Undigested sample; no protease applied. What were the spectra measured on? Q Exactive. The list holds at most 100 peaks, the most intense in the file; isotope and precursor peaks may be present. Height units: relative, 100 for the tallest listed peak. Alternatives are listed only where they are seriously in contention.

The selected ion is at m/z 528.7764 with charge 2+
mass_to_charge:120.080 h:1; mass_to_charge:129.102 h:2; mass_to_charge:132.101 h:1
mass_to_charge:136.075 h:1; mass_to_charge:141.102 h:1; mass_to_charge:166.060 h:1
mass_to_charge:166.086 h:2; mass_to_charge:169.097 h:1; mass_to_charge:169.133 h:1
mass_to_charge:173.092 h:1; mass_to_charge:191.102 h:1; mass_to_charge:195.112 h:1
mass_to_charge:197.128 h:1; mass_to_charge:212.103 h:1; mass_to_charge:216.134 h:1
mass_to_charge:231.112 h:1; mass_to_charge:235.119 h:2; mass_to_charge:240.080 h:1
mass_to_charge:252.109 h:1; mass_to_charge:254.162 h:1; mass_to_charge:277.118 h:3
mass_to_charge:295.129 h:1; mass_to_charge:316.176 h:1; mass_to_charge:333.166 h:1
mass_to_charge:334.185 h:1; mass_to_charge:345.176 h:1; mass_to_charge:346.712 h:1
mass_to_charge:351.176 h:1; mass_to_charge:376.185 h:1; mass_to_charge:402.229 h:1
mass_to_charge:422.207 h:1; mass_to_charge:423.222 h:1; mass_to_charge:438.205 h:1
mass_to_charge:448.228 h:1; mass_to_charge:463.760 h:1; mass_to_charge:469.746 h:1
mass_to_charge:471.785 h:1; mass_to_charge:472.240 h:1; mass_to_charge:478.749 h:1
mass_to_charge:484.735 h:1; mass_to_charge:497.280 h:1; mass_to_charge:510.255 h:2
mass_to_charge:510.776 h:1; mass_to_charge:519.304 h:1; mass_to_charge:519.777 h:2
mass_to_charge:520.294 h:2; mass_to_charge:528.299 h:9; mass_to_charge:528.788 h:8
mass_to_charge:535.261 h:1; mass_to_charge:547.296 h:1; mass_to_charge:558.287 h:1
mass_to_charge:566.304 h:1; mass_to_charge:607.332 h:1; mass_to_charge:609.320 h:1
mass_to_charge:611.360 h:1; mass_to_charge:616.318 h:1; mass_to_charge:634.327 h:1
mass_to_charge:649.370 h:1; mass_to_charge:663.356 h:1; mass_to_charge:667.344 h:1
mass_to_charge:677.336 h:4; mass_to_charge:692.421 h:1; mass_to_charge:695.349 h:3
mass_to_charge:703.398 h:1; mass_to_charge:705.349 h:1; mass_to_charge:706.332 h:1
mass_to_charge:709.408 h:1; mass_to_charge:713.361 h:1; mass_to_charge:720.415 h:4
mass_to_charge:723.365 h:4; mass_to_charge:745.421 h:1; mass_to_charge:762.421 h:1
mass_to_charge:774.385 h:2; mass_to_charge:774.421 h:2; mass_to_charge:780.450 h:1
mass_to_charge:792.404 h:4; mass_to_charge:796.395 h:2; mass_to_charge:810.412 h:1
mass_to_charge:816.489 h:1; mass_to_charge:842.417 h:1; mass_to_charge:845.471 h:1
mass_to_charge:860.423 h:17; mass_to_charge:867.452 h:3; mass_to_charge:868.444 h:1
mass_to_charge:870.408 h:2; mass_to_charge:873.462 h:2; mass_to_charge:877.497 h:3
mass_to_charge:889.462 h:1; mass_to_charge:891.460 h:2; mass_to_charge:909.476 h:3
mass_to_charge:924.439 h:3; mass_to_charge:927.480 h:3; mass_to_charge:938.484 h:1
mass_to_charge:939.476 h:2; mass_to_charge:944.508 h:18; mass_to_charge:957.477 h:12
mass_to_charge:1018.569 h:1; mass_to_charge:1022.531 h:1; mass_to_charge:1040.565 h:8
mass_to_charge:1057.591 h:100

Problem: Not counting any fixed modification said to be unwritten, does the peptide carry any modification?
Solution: The answer is no.

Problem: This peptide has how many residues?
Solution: Its length is 9 residues.

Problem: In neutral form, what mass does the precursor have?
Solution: 1055.538 Da. Working: subtract the proton mass 1.00728 from the m/z, then multiply by 2.

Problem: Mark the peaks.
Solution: 166.086 -> y1, 295.129 -> y2, 423.222 -> y3, 510.255 -> y4, 609.320 -> y5, 723.365 -> y6, 860.423 -> y7, 957.477 -> y8, 197.128 -> b2, 334.185 -> b3, 448.228 -> b4, 547.296 -> b5, 634.327 -> b6, 762.421 -> b7, 891.460 -> b8, 277.118 -> y2-H2O, 705.349 -> y6-H2O, 706.332 -> y6-NH3, 842.417 -> y7-H2O, 422.207 -> y7-NH3++, 939.476 -> y8-H2O, 316.176 -> b3-H2O, 616.318 -> b6-H2O, 873.462 -> b8-H2O, 169.133 -> a2, 519.304 -> a5, 519.777 -> p-H2O++, 345.176 -> int SKE, 351.176 -> int HNV, 438.205 -> int HNVS, 535.261 -> int PHNVS, 663.356 -> int PHNVSK, 120.080 -> imm(F)

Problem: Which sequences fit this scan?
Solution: VPHNVSKEF
Confidence: 99%

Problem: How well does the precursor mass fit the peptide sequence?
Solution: Theoretical m/z = 528.7773, thus error = -1.7 ppm.

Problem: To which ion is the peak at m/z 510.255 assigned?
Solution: The peak at m/z 510.255 belongs to y4, i.e. the last 4 residues (SKEF), charge 1+.